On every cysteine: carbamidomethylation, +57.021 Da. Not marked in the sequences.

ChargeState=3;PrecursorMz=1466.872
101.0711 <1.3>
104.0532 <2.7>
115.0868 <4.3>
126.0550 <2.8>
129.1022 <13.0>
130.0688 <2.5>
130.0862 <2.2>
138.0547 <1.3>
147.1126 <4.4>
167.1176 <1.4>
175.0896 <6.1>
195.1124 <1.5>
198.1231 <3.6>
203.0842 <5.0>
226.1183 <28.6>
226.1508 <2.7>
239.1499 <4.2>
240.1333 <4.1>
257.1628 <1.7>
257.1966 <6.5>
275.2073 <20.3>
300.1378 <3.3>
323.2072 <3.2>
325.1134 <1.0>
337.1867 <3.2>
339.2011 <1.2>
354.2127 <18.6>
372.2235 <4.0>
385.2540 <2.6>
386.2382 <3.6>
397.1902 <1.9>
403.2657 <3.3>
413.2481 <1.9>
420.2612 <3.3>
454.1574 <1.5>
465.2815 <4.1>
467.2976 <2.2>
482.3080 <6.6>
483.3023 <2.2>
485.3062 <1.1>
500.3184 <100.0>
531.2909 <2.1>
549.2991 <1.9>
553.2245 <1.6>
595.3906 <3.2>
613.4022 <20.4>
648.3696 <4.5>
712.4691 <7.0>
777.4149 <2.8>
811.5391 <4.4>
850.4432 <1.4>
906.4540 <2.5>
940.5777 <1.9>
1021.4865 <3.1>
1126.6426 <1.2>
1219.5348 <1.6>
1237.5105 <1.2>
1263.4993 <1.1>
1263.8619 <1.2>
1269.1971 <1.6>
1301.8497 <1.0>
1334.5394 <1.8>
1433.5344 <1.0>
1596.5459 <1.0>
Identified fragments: [(147.1126, "y1 +K"), (275.2073, "y2 +K"), (403.2657, "y3 +Q"), (500.3184, "y4 +P"), (613.4022, "y5 +I"), (712.4691, "y6 +V"), (811.5391, "y7 +V"), (940.5777, "y8 +E"), (1126.6426, "y10 +GE"), (203.0842, "b2 +MA"), (300.1378, "b3 +P"), (397.1902, "b4 +P"), (850.4432, "b8"), (129.1022, "y1-H2O"), (130.0862, "y1-NH3"), (257.1966, "y2-H2O"), (385.2540, "y3-H2O"), (386.2382, "y3-NH3"), (482.3080, "y4-H2O"), (175.0896, "a2"), (167.1176, "int PP-CO"), (195.1124, "int PP"), (198.1231, "int PQ-CO"), (226.1183, "int PQ"), (257.1628, "int QK"), (323.2072, "int PPK"), (339.2011, "int IPQ"), (354.2127, "int PQK"), (420.2612, "int PPPK"), (467.2976, "int IPQK"), (549.2991, "int PPPKE"), (648.3696, "int PPPKEV"), (101.0711, "immonium Q"), (104.0532, "immonium M")]
Putative IDs:
1. MAPPPKEVEEDS[Phospho]EDEEM[Oxidation]S[Phospho]EDEEDDS[Phospho]S[Phospho]GEEVVIPQKK (confidence 70%)
Precursor neutral mass: 4397.594 Da

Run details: Organism(s): Homo sapiens. Recorded for this sample: health: multiple myeloma; strain: AMO-1; extract: phosphopeptide enrichment (Fe3+-IMAC). Digest: trypsin. MS2 spectra: HCD, acquired on Q Exactive Plus.